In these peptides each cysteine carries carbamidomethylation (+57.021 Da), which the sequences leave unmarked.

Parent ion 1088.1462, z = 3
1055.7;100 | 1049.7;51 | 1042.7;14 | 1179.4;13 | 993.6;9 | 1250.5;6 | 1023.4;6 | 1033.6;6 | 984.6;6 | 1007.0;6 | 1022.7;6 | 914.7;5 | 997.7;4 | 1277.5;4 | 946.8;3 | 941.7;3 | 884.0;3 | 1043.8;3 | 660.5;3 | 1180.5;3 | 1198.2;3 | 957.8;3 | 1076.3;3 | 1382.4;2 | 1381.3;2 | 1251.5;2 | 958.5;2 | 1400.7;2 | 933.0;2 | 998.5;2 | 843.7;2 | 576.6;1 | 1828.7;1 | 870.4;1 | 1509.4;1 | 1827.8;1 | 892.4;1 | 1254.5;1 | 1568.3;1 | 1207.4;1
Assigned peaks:
1179.4,y10
1250.5,y11
1827.8,y15
914.7,y15^2
1382.4,y22^2
1254.5,b10
1042.7,b16^2
984.6,y17-98^2
1198.2,y20-98^2
957.8,b15-98^2
993.6,b16-98^2
1055.7,precursor-98^3
1251.5,y11 isotope
1828.7,y15 isotope
Rank 1: TIQRRDS[+79.9663]FIGT[+79.9663]PYWMAPEVVMCETSK - 0.65 / T[+79.9663]IQRRDSFIGT[+79.9663]PYWMAPEVVMCETSK - 0.20 / something unlisted - 0.15
The site of the modification is ambiguous.

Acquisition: Sample: Mus musculus. Sample details: run type: fraction series; material: testis; extract: phosphopeptides, SCX-IMAC enrichment; fraction: 6. enzyme=trypsin. Which instrument and fragmentation? LTQ Orbitrap and CID. Low-resolution MS/MS; allow 0.5 m/z on fragment masses.